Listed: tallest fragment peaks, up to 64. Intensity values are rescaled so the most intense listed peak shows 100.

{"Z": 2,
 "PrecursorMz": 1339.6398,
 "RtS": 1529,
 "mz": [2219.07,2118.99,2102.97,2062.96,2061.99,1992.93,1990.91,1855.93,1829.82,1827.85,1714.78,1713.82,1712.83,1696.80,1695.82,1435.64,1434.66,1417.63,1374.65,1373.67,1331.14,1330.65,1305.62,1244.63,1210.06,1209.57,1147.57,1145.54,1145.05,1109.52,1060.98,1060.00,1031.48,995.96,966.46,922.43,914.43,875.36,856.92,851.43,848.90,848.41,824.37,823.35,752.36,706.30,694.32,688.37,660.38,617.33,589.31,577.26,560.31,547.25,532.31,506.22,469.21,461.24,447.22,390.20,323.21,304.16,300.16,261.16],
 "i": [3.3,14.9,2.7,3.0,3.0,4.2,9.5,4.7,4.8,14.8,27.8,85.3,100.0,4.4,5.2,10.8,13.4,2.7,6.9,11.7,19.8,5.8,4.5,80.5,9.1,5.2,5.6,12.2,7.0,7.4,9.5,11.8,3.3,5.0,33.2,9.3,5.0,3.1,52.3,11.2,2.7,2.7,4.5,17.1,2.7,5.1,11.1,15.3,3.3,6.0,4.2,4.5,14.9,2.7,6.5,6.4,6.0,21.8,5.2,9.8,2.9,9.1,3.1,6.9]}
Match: FIEAVGAYDPNQEPPKVEFNEER (confidence 99%)
Modifications: none; Calculated monoisotopic mass: 2677.2660 Da; Matched intensity: 74%; From protein: Small ribosomal subunit protein bS16 (rpsP, Q1D6I5); Protein positions: 33-55; Protein's organism: Myxococcus xanthus; Measured neutral mass: 2677.265 Da
Fragment assignments: 261.16 b2, 300.16 int EAV, 304.16 y2, 323.21 int PPK, 390.20 b3, 461.24 b4, 469.21 int PNQE, 532.31 a5, 547.25 y4, 560.31 b5, 617.33 b6, 660.38 a7, 688.37 b7, 694.32 y5, 823.35 y6, 848.41 y14-NH3 2+, 851.43 b8, 856.92 y14 2+, 914.43 y15 2+, 922.43 y7, 966.46 b9, 995.96 y16 2+, 1031.48 y17 2+, 1060.00 y18 2+, 1109.52 y19 2+, 1145.05 y20 2+, 1145.54 y20 2+ iso1, 1147.57 y9, 1209.57 y21 2+, 1244.63 y10, 1305.62 b12, 1330.65 p-H2O 2+, 1331.14 p-NH3 2+, 1373.67 y11, 1417.63 b13-NH3, 1434.66 b13, 1695.82 y14-NH3, 1712.83 y14, 1827.85 y15, 1855.93 b17, 1990.91 y16, 2061.99 y17, 2118.99 y18

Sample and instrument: The specimen is from Myxococcus xanthus DK 1622. Experimental condition: strain: DK1622 background; material: cells. Enzyme used for proteolysis: trypsin. Instrument and fragmentation method: Orbitrap Exploris 480, HCD.